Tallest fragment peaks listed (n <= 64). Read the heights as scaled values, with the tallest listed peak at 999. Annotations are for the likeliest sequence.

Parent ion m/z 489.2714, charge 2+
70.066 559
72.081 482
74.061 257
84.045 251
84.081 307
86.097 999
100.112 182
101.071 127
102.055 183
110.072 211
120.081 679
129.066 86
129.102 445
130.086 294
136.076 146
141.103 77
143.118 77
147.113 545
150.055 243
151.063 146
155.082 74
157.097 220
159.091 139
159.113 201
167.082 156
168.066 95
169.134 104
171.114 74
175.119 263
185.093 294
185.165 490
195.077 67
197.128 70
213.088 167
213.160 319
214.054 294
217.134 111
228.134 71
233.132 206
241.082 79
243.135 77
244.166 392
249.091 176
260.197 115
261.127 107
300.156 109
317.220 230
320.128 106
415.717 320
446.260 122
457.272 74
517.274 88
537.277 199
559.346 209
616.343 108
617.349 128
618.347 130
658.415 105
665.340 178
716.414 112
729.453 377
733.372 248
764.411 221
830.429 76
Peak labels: immonium V at 72.081, a_1 at 74.061, immonium E-18 at 84.045, immonium K-17 at 84.081, immonium L/I at 86.097, immonium E at 102.055, y_1-18 at 129.102, y_1-17 at 130.086, y_1 at 147.113, b_2-64 at 185.093, b_2 at 249.091, y_2 at 260.197, int. LEG at 300.156, y_3 at 317.220, b_3 at 320.128, y_4 at 446.260, precursor-64(2+) at 457.272, y_5 at 559.346, y_6 at 658.415, y_7 at 729.453
Putative IDs:
- TM[+15.9949]AVLEGLK, probability 0.99
PTMs: oxidation on M2 | Chemical formula: C42H76N10O14S | Precursor mass error: +2.0 ppm | Share of listed intensity explained: 41% | Cleavages seen: 7 of 8 | Protein: Probable glutamine--tRNA ligase (qars-1, O62431) | Residues: 574-582 | Protein's organism: Caenorhabditis elegans | Neutral mass: 976.528 Da

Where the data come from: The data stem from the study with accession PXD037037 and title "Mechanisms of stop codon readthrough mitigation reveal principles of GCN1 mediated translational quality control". The study's record names Caenorhabditis elegans and Homo sapiens. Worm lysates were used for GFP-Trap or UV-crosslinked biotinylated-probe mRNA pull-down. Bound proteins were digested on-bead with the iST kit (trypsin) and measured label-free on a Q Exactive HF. Proteins were proteolysed with trypsin. The fragmentation method was HCD, and the measurements were made on Q Exactive HF.